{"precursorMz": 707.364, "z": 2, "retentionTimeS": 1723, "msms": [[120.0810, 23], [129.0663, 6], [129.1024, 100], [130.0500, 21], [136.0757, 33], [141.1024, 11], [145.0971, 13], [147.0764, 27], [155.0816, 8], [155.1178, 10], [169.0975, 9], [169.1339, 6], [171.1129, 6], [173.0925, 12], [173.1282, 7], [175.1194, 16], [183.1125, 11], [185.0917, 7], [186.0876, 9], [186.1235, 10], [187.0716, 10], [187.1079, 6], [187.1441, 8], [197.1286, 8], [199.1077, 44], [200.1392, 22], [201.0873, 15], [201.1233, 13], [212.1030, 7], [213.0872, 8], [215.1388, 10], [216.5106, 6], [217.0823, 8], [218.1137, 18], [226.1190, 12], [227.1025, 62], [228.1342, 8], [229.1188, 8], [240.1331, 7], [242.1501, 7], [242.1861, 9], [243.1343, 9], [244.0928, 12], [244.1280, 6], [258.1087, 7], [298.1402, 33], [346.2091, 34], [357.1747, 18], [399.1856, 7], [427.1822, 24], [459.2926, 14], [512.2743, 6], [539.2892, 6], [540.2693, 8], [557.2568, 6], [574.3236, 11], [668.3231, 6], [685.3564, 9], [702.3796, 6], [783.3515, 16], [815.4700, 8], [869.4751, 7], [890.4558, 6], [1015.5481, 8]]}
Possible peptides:
1. ATPEAELQDIKAQ [0.99]
PTMs: none
Elemental formula: C60H100N16O23
Theoretical neutral mass: 1412.7147 Da
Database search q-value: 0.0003
Specificity: one end was not made by the enzyme
Residues whose order the peaks leave open: A1-T2, P3-E4, A5-E6
Fragment annotation: 346.21: y3+; 298.14: internal PEA; 147.08: y1+; 427.18: internal PEAE; 130.05: y1-NH3+; 218.11: y2+; 357.17: internal LQD; 201.09: y2-NH3+; 459.29: y4+; 145.10: a2+; 173.09: b2+; 574.32: y5+; 685.36: y6-NH3+; 1015.55: y9+; 815.47: y7+; 155.08: b2-H2O+; 540.27: internal PEAEL; 399.19: b4+; 242.15: a3+; 668.32: internal PEAELQ; 702.38: y6+; 129.07: y1-H2O+

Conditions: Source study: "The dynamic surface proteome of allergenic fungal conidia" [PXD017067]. Sample conditions: organism: Alternaria alternata; material: resting conidia. The protease here was trypsin. Mass spectrometer used: Q Exactive.